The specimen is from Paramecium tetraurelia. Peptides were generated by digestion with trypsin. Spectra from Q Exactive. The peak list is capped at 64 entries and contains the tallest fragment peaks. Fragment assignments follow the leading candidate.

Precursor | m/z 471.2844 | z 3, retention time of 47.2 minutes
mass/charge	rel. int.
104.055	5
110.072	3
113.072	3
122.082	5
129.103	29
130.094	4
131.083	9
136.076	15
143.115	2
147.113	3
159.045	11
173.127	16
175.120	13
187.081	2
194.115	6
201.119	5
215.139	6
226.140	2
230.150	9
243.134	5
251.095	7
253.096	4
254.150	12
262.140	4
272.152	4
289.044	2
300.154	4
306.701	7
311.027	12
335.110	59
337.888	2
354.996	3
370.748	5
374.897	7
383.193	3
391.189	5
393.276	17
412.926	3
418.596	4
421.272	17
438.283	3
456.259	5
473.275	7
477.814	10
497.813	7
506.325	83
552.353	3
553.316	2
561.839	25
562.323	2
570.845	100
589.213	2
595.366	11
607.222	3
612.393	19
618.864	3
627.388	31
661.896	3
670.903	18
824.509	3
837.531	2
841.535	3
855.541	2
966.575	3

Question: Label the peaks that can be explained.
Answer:
175.120,y1
612.393,y5
306.701,y5++
370.748,y6++
841.535,y7
421.272,y7++
477.814,y8++
506.325,y9++
570.845,y10++
627.388,y11++
418.596,y11+++
670.903,y12++
595.366,y5-NH3
824.509,y7-NH3
497.813,y9-NH3++
561.839,y10-H2O++
661.896,y12-H2O++
254.150,b3-H2O
383.193,b4-H2O
131.083,a2
215.139,int(IT)
230.150,int(TK)
243.134,int(IE)
300.154,int(IEG)
438.283,int(PAIR)

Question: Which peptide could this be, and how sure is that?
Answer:
* ASIEGITKPAIRR (99%)